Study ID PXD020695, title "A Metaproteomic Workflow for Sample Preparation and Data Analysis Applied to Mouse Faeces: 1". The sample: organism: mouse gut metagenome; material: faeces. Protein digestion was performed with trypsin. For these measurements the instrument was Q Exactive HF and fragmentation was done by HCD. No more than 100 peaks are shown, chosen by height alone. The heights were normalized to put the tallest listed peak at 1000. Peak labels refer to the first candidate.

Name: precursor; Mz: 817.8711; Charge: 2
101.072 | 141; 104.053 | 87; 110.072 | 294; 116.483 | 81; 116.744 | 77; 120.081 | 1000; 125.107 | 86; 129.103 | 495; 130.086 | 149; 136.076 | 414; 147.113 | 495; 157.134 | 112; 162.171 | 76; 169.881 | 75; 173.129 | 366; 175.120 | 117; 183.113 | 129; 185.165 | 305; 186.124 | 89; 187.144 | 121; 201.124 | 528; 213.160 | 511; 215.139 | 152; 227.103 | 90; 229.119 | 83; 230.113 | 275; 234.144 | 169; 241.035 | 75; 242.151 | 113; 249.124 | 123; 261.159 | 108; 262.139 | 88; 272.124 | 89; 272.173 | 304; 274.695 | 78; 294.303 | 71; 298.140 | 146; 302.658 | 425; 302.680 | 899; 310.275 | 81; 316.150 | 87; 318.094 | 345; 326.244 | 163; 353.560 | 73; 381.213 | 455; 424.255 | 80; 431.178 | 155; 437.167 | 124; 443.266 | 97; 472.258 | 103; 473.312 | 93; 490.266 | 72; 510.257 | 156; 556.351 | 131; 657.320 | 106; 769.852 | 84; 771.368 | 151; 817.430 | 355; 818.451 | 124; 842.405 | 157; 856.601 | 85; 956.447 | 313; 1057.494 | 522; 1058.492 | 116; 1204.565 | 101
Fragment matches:
- y1 +K, 147.11
- y2 +S, 234.14
- y3 +F, 381.21
- y4 +E, 510.26
- y5 +F, 657.32
- y6 +N, 771.37
- y7 +A, 842.41
- y8 +N, 956.45
- y9 +T, 1057.49
- y10 +F, 1204.57
- b2 +LS, 201.12
- b3 +D, 316.15
- b4 +D, 431.18
- y1-H2O, 129.10
- y1-NH3, 130.09
- b2-H2O, 183.11
- b3-H2O, 298.14
- a2, 173.13
- int FT, 249.12
- int SDD, 318.09
- immonium F, 120.08
- y9 M+1, 1058.49
Leading candidate: LSDDFTNANFEFSK
Probability: 0.99
Chemical formula: C73H103N17O26
Monoisotopic mass: 1633.7260 Da
Mass error: +1.0 ppm
Backbone bonds with an ion: 12 of 13
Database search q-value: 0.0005
Measured neutral mass: 1633.728 Da